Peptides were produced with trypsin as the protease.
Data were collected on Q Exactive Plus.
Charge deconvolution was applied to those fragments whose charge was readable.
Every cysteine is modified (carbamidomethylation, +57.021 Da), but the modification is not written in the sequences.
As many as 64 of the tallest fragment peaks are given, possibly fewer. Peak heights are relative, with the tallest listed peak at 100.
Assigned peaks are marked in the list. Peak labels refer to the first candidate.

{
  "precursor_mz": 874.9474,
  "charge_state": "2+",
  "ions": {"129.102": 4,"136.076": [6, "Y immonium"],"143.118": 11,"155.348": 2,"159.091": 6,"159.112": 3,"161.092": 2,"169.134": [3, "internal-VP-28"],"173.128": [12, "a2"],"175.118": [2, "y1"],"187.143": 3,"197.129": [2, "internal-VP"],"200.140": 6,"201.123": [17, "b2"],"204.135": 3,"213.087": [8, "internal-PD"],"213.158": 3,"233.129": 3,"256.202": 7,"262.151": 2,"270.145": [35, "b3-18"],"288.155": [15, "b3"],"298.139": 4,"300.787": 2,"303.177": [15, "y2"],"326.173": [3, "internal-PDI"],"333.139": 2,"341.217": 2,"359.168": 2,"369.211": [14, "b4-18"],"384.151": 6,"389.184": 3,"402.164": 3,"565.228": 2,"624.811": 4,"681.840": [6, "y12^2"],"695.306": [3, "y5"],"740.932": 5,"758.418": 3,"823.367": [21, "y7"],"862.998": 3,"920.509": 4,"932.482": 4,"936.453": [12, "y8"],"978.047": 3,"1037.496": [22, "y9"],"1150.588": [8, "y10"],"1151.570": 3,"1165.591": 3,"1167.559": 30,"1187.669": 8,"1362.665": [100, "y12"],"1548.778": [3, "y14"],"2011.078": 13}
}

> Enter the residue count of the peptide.
16 residues long.

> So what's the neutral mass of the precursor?
First m/z − 1.00728, then × 2: 1747.880 Da.

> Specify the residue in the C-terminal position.
Arginine, symbol R.

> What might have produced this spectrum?
SLSVPDITLGANYDQR
Chance of being right: 99%

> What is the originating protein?
Outer membrane protein, cobalt-zinc-cadmium efflux system (SAMN05444388_1216, A0A1M5VY65), residues 266 to 281.

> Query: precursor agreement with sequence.
Theoretical m/z 874.9443; mass error +3.5 ppm.